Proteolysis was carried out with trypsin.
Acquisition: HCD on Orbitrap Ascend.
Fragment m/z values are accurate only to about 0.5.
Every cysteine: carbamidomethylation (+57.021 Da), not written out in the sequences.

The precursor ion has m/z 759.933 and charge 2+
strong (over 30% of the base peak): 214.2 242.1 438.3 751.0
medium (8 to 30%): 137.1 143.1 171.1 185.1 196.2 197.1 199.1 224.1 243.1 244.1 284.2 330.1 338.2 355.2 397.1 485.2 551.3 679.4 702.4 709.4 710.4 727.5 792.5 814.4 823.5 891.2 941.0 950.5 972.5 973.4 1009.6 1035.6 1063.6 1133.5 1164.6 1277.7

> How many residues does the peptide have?
Residues: 13.

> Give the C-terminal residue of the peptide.
Lysine [K].

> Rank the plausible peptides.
{"QILENELQIPVSK[Label:13C(6)15N(2)]": "high"}

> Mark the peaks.
y4 at 438.3, y2 or b2 at 242.1, a2 at 214.2, precursor-H2O²⁺ at 751.0, y11 or b11 at 1277.7, y10 at 1164.6, y9 at 1035.6, y5 at 551.3, y7 at 792.5, b6 at 727.5, b8-H2O at 950.5, b6-H2O at 709.4, b9-H2O at 1063.6, b2-H2O or y2-H2O at 224.1, y6 at 679.4, y1-H2O at 137.1, b3-NH3 at 338.2, b3 at 355.2